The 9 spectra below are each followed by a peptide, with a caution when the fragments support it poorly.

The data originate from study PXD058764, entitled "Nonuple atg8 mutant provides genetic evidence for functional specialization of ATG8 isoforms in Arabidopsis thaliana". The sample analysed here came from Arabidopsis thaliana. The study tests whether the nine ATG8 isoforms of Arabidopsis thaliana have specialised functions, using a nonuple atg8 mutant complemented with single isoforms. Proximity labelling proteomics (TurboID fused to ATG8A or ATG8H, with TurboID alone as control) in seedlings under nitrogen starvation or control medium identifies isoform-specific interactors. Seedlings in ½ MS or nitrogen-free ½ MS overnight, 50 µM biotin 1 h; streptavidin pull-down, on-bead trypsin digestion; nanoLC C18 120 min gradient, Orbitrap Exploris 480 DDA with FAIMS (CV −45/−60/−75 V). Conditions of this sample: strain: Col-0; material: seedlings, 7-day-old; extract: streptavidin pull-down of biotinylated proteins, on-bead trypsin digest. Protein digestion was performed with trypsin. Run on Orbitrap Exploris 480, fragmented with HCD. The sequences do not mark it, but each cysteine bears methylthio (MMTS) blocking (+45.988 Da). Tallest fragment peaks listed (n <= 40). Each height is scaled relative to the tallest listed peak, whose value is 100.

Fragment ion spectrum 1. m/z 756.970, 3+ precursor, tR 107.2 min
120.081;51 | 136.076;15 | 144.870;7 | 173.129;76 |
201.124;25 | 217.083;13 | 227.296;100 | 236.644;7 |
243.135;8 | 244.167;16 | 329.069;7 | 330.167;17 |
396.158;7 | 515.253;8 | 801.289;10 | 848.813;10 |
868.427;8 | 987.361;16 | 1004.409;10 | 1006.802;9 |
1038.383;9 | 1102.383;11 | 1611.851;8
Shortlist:
* SLSELEMFTEDGENM(ox)DT(ph)PK: high, 85%
Molecular formula: C90H142N21O41PS2 | Calculated monoisotopic mass: 2267.8851 Da | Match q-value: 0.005
Peak labels:
a2	173.129
F immonium	120.081
b2	201.124
internal LSE	330.167
y8	987.361
y2	244.167
internal SE	217.083
y9	1102.383
y6	801.289
y9-H3PO4	1004.409
y9-CH4SO	1038.383
internal EL	243.135

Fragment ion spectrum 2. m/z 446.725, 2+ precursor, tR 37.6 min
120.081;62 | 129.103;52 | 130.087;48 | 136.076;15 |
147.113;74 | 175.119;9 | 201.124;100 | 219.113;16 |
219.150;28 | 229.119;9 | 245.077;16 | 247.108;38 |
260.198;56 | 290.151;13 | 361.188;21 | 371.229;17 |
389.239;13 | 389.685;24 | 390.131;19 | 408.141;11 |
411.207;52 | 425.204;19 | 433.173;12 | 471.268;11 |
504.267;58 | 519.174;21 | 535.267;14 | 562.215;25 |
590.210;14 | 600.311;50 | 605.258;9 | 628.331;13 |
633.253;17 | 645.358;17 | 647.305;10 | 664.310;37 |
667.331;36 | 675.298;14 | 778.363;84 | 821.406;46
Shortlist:
* AAT(-h2o)YDEIK: high, 85%
Molecular formula: C40H61N9O14 | Calculated monoisotopic mass: 891.4338 Da | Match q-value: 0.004
Peak labels:
y1	147.113
y4	504.267
y2	260.198
y1-H2O	129.103
y7 2+	411.207
y1-NH3	130.087
y7	821.406
y5	667.331
internal YDE-H2O	390.131
y3-H2O	371.229
b6	633.253
Y immonium	136.076
y3	389.239
internal AT(-h2o)YD	433.173
internal YDE	408.141
a6	605.258

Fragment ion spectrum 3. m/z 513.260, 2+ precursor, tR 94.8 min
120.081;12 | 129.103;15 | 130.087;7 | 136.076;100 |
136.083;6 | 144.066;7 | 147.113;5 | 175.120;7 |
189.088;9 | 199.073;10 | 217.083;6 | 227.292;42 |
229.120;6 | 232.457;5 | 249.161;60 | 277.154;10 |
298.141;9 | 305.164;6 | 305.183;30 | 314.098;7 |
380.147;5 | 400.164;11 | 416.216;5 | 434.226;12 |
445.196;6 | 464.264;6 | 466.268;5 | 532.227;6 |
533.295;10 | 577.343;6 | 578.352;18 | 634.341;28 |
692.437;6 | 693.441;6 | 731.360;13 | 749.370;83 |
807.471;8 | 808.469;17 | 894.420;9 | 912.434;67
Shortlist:
* IYDTVESAK: very high, 99%
Molecular formula: C45H72N10O17 | Calculated monoisotopic mass: 1024.5077 Da | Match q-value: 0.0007 | Specificity: one end was not made by the enzyme
Peak labels:
Y immonium	136.076
y7	749.370
y8	912.434
a2	249.161
y3	305.183
y6	634.341
y1-H2O	129.103
y7-H2O	731.360
y4	434.226
b2	277.154
y5	533.295
internal DT-H2O	199.073
y8-H2O	894.420
internal DT-CO	189.088
y1-NH3	130.087
internal DT	217.083
internal DTVE	445.196
internal VE	229.120
y1	147.113
y4-H2O	416.216
internal YDT	380.147

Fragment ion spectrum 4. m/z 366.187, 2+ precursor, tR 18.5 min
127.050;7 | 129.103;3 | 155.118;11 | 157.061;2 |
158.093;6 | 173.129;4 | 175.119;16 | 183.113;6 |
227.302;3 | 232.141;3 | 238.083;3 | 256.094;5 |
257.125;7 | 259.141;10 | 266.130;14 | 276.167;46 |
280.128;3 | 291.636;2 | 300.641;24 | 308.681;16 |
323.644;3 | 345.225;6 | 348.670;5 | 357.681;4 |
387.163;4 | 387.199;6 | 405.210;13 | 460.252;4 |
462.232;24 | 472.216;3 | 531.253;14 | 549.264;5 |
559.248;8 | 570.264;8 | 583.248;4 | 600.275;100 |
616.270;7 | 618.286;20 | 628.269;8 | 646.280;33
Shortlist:
* LS(-h2o)SGETR: low, 50%
* LSS(-h2o)GETR: low, 40%
Protein match: Acetyl-CoA carboxylase 1 (ACC1, Q38970)
Peak labels, assuming the first:
y6-H2O	600.275
y2	276.167
y4	462.232
y6-H2O 2+	300.641
y6	618.286
y1	175.119
y5-H2O	531.253
y5-H2O 2+	266.130
y3	405.210
a2	155.118
y2-NH3	259.141
y3-H2O	387.199
y1-NH3	158.093
b2	183.113
y5	549.264
internal S(-h2o)S	157.061

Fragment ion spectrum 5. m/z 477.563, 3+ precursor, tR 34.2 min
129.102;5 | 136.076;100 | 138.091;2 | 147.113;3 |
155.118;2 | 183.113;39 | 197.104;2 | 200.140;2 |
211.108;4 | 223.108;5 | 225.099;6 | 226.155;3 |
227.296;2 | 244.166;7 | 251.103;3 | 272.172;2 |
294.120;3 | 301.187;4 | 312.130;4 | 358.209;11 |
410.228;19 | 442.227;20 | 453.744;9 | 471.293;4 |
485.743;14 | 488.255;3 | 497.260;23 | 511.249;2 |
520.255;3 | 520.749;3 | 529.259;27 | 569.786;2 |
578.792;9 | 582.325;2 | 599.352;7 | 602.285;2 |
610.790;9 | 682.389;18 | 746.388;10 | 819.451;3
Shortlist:
* (pyro)-EVYSSHM(ox)QLGGPK: moderate, 70%
Peak labels:
Y immonium	136.076
a2	183.113
y10 2+	529.259
y10-CH4SO 2+	497.260
y8 2+	442.227
y8-CH4SO 2+	410.228
y7-CH4SO	682.389
y9 2+	485.743
y4	358.209
y7	746.388
y9-CH4SO 2+	453.744
y11-CH4SO 2+	578.792
y11 2+	610.790
y2	244.166
y6	599.352
internal SH	225.099
y1-H2O	129.102
internal YS-CO	223.108
y5	471.293
b2	211.108
y3	301.187
internal SSH	312.130
y1	147.113
y10-H2O 2+	520.255
internal SSH-H2O	294.120
internal YS	251.103
y8-CH4SO	819.451
y10-NH3 2+	520.749
y2-H2O	226.155
y6-NH3	582.325
internal SH-CO	197.104

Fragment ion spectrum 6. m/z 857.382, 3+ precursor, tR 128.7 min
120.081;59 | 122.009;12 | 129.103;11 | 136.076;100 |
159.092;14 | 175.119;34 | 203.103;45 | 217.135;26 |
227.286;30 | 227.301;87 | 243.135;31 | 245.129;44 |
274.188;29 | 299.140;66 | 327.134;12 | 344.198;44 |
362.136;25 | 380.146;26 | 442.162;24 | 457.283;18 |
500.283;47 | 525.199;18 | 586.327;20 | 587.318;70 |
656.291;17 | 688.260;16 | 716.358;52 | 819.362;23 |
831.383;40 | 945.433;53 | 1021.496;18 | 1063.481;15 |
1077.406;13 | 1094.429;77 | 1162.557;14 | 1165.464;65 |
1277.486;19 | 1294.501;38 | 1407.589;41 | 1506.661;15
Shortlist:
* YYDTYLPFVLEACNDESPEVR with an M+1 precursor: very high, 99%
Molecular formula: C115H165N25O38S2 | Calculated monoisotopic mass: 2568.1189 Da | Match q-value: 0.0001
Peak labels:
Y immonium	136.076
y9	1094.429
y5	587.318
a2	299.140
y10	1165.464
F immonium	120.081
y8	945.433
y6	716.358
y4	500.283
internal PF	245.129
internal PFV	344.198
y12	1407.589
y7	831.383
y11	1294.501
y1	175.119
internal LE	243.135
y2	274.188
internal YDT	380.146
internal PF-CO	217.135
internal YDT-H2O	362.136
b3	442.162
b6	819.362
internal PFVLE	586.327
y11-NH3	1277.486
internal LPFV	457.283
b4-H2O	525.199
b5-H2O	688.260
y13	1506.661
b8	1063.481
b9	1162.557
y9-NH3	1077.406
b2	327.134

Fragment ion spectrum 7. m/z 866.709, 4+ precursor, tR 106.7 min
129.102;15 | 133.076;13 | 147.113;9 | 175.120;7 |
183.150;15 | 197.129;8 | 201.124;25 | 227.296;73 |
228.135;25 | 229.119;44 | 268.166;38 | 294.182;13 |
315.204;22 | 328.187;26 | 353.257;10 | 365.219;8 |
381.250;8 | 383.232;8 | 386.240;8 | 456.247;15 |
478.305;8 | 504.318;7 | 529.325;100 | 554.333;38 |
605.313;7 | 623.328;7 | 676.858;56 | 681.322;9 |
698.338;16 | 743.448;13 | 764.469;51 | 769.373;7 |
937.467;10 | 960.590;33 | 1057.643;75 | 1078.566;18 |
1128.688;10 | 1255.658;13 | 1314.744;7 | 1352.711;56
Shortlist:
* DLVQPMPPSLPSSSTTPLATEADAPPVPIPAAPAK: high, 90%
Molecular formula: C155H251N37O50S | Calculated monoisotopic mass: 3462.7956 Da | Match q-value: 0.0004 | Protein match: Protein SGT1 homolog B (SGT1B, Q9SUT5)
Peak labels:
y11 2+	529.325
y11	1057.643
y8	764.469
b2	229.119
y6	554.333
y10	960.590
b3	328.187
a2	201.124
internal VQ	228.135
y3	315.204
b10	1078.566
b4	456.247
y1-H2O	129.102
internal PPV	294.182
y12	1128.688
y1	147.113
internal APPV	365.219
internal PV	197.129
y4	386.240
internal TPLA	383.232
y14	1314.744
internal PPVPI	504.318
internal PMPPSL	623.328

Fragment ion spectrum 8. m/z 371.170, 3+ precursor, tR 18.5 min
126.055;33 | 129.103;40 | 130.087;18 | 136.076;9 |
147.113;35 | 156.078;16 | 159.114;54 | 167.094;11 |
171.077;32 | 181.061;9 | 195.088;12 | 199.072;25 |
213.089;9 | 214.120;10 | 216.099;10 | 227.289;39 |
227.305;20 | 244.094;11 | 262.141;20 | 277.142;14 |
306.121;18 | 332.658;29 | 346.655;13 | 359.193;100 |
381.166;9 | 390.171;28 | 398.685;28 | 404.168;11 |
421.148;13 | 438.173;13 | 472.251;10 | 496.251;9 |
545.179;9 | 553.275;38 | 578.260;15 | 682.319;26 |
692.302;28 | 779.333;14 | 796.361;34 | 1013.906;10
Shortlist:
* ESVNEGHPDK: very high, 99%
Molecular formula: C45H70N14O19 | Calculated monoisotopic mass: 1110.4942 Da | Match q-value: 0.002 | Specificity: one end was not made by the enzyme
Peak labels:
y3	359.193
y1-H2O	129.103
y5	553.275
y1	147.113
y7	796.361
y6-H2O 2+	332.658
y7-NH3 2+	390.171
y7 2+	398.685
y6	682.319
b2-H2O	199.072
y2	262.141
y1-NH3	130.087
y5 2+	277.142
y7-NH3	779.333
internal NEGH	438.173
internal GH	195.088
internal GH-CO	167.094
internal NE	244.094
internal NE-CO	216.099
internal VN	214.120
y4	496.251
internal PD	213.089

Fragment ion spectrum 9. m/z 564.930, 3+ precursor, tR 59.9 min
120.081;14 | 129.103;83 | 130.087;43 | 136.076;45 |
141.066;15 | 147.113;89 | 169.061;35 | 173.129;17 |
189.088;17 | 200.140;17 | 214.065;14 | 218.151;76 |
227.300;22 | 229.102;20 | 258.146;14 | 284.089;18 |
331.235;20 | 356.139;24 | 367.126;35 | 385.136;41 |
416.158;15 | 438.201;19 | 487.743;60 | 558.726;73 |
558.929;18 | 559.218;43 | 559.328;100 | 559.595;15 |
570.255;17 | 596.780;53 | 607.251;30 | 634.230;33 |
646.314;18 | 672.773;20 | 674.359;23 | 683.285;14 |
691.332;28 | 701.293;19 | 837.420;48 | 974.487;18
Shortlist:
* QGDTVSMHYDPMIAK: very high, 99%
Molecular formula: C72H113N19O24S2 | Calculated monoisotopic mass: 1691.7647 Da | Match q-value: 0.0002 | Specificity: one end was not made by the enzyme
Peak labels:
y5	559.328
y1	147.113
y1-H2O	129.103
y2	218.151
b10-H2O 2+	558.726
y8 2+	487.743
y10 2+	596.780
y7	837.420
Y immonium	136.076
y1-NH3	130.087
b10-NH3 2+	559.218
b4-NH3	385.136
b2-NH3	169.061
b11-H2O 2+	607.251
internal SMH	356.139
y6	674.359
internal PM	229.102
b12-H2O 2+	672.773
y3	331.235
b7-H2O	701.293
prec-H2O 3+	558.929
b3-NH3	284.089
y11 2+	646.314
y8	974.487
b6-H2O	570.255
y2-H2O	200.140
internal HYD	416.158